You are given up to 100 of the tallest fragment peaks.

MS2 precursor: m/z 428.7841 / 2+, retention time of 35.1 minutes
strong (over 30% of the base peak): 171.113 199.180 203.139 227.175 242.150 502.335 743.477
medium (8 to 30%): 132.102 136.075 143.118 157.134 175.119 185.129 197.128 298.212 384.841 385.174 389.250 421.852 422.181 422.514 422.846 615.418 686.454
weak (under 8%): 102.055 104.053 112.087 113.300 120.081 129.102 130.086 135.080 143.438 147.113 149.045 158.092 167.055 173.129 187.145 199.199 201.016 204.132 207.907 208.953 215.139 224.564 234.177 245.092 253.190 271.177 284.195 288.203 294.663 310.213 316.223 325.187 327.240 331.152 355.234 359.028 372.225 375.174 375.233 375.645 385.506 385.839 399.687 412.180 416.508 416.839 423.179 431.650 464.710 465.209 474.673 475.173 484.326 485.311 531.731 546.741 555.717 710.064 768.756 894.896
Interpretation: LGALLTLR [0.99]
Molecular formula: C39H73N11O10
Mass error: -0.6 ppm
Explained intensity: 37%
Bond coverage: 7 of 7
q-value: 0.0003
Stretches of unproven order: none
Identified fragments: imm R-NH3 (112.09) | a(2) (143.12) | y(1)-NH3 (158.09) | b(2) (171.11) | y(1) (175.12) | b(3) (242.15) | y(2)-NH3 (271.18) | y(2) (288.20) | internal ALL (298.21) | a(4) (327.24) | b(4) (355.23) | y(3)-NH3 (372.23) | y(3) (389.25) | y(4)-H2O (484.33) | y(4)-NH3 (485.31) | y(4) (502.34) | y(5) (615.42) | y(6) (686.45) | y(7) (743.48)

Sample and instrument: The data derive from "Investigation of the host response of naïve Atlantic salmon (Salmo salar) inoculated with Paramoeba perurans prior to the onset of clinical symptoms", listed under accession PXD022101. This sample is of Salmo salar origin. The sample: material: blood serum. enzyme=trypsin. The peptide ions were fragmented by HCD; the mass spectrometer was Q Exactive.